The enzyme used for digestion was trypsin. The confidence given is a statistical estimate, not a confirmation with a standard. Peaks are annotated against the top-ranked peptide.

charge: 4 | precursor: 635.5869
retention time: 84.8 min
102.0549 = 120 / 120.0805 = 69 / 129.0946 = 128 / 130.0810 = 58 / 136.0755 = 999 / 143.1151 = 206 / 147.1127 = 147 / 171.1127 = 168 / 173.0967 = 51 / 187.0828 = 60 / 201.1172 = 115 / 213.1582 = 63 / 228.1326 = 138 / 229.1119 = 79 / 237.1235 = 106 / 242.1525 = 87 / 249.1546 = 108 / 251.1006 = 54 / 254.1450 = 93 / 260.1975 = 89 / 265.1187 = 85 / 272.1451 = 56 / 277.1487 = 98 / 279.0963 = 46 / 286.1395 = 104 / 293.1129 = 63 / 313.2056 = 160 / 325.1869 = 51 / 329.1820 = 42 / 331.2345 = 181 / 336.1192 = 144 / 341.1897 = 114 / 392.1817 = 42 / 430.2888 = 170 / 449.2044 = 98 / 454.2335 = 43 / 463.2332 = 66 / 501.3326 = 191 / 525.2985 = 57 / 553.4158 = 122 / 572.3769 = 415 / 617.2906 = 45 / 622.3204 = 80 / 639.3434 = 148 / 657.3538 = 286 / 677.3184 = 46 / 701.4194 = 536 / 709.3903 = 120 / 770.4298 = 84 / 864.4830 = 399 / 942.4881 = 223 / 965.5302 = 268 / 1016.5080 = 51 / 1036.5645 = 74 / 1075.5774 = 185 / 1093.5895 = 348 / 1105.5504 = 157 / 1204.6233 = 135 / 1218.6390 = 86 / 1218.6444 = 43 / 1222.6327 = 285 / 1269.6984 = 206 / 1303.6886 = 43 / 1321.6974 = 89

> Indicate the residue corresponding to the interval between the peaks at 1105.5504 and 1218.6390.
Here the gap is 113.0886, a match for leucine or isoleucine (L/I) with its residue mass of 113.0841.

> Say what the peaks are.
102.0549 = immonium E; 136.0755 = immonium Y; 143.1151 = a2; 147.1127 = y1; 171.1127 = b2; 213.1582 = int LV; 228.1326 = b3; 237.1235 = int TY-CO; 251.1006 = int DY-CO; 260.1975 = y2; 265.1187 = int TY; 279.0963 = int DY; 286.1395 = int IGD; 293.1129 = int YE; 329.1820 = int TNI; 331.2345 = y3; 336.1192 = int GDY; 392.1817 = int DYL; 449.2044 = int IGDY; 525.2985 = b6-H2O; 572.3769 = y6; 639.3434 = b7-H2O; 657.3538 = b7; 701.4194 = y7; 864.4830 = y8; 942.4881 = b10; 965.5302 = y9; 1036.5645 = y10; 1075.5774 = y11-H2O; 1093.5895 = y11; 1105.5504 = b11; 1204.6233 = y12-H2O; 1218.6390 = b12; 1222.6327 = y12; 1303.6886 = y13-H2O; 1321.6974 = y13

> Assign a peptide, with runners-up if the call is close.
{"VAGITTNIGDYLVEGATYEAAVALK": 0.99}

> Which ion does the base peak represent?
The identity of the m/z 136.0755 peak is immonium Y: the immonium ion of tyrosine.